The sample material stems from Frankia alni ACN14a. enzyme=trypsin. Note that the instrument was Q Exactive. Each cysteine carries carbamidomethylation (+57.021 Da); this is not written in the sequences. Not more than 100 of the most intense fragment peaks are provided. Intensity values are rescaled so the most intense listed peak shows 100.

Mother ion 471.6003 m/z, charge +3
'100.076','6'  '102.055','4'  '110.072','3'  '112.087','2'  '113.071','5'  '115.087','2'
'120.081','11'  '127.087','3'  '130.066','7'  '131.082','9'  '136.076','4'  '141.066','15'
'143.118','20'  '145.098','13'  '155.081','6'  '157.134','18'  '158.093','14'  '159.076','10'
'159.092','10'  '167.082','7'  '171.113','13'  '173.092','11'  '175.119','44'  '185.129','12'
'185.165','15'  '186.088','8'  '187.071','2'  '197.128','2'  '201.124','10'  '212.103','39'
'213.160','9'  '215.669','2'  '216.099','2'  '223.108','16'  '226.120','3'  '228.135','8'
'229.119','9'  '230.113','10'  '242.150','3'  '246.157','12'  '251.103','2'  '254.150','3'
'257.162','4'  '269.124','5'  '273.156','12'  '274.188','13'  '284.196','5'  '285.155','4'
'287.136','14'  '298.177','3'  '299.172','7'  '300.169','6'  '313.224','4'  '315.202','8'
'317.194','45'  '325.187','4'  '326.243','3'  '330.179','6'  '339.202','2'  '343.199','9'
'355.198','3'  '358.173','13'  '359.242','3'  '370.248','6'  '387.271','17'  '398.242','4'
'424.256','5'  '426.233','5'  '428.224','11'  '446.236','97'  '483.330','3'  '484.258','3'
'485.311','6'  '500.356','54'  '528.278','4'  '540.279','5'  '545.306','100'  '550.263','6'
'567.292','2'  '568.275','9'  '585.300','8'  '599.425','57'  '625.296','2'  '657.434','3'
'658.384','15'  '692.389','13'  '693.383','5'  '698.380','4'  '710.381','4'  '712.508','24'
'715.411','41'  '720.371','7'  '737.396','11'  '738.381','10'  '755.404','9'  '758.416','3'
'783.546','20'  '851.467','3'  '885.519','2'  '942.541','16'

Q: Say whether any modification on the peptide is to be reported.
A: None to report.

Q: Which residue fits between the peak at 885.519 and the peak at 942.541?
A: Delta = 57.022; match: glycine (G) (residue mass 57.021).

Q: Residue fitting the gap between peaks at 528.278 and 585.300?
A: gap=57.022; residue=glycine (G); residue mass=57.021

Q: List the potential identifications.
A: ATNALGGLGLVEAAR
Certainty: 99%
Alternatives: nothing close

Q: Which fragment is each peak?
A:
- y5+, 545.306
- y4+, 446.236
- y3+, 317.194
- y1+, 175.119
- y7+, 715.411
- internal LG-CO, 143.118
- internal AL-CO, 157.134
- y10+, 942.541
- y6+, 658.384
- internal LV-CO, 185.165
- b3+, 287.136
- y1-NH3+, 158.093
- internal LG, 171.113
- a2+, 145.098
- b4+, 358.173
- internal AL, 185.129
- y2+, 246.157
- y5++, 273.156
- b9-H2O+, 737.396
- b2+, 173.092
- y4-H2O+, 428.224
- internal VE-CO, 201.124
- b9-NH3+, 738.381
- internal VE, 229.119
- b9+, 755.404
- b7-NH3+, 568.275
- internal LV, 213.160
- b7+, 585.300
- internal LGG, 228.135
- internal NA, 186.088
- internal NAL, 299.172
- b2-H2O+, 155.081
- y3-NH3+, 300.169
- a4+, 330.179
- b3-H2O+, 269.124
- internal LGL, 284.196
- immonium E, 102.055
- internal GGLG, 285.155
- b8+, 698.380
- b6+, 528.278
- internal ALG, 242.150
- b10-NH3+, 851.467
- immonium R-NH3, 112.087
- internal TN, 216.099
- y9+, 885.519
- b7-H2O+, 567.292

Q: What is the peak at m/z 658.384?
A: Ion: y6+. m/z: 658.384. Corresponds to the last 6 residues (LVEAAR), charge 1+.

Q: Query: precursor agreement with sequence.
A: +0.5 ppm, based on a calculated m/z of 471.6001.

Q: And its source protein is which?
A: Adrenodoxin reductase (FRAAL2849, Q0RLW0), residues 102 to 116.

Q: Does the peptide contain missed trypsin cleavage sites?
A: No missed sites.